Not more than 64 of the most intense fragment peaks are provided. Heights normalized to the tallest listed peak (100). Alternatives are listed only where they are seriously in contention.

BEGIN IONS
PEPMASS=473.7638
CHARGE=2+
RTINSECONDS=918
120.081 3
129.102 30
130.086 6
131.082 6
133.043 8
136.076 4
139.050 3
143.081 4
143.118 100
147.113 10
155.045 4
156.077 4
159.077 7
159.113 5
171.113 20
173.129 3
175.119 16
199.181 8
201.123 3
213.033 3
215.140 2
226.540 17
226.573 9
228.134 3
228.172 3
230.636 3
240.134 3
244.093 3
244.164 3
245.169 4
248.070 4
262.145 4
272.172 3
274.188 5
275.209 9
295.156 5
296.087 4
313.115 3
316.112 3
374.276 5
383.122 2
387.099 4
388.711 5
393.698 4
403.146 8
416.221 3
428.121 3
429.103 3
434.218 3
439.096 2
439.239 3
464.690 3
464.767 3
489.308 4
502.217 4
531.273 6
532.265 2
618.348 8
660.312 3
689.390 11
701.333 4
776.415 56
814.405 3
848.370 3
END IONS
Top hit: GISAEDVKK
Assignment confidence: 0.99
Lower-ranked matches: none in contention
Chemical formula: C40H71N11O15; Theoretical neutral mass: 945.5131 Da; Precursor error: -0.1 ppm; Intensity explained: 62%; Species: Fervidobacterium changbaicum; Precursor neutral mass: 945.513 Da; Peptide ends: one end was not made by the enzyme; Stretches of unproven order: G1-I2
Explained peaks: 147.11 = y1 +K | 275.21 = y2 +K | 374.28 = y3 +V | 489.31 = y4 +D | 618.35 = y5 +E | 689.39 = y6 +A | 776.42 = y7 +S | 388.71 = y7++ | 171.11 = b2 +GI | 129.10 = y1-H2O | 130.09 = y1-NH3 | 240.13 = b3-H2O | 143.12 = a2 | 464.77 = precursor-H2O++ | 131.08 = int SA-CO | 159.08 = int SA | 173.13 = int IS-CO | 201.12 = int IS | 228.17 = int VK | 316.11 = int AED | 403.15 = int SAED

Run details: The sample was obtained from Fervidobacterium changbaicum. Conditions of this sample: strain: CBS-1; genome: CP026721. Peptides were produced with trypsin as the protease. MS used: Orbitrap Exploris 480.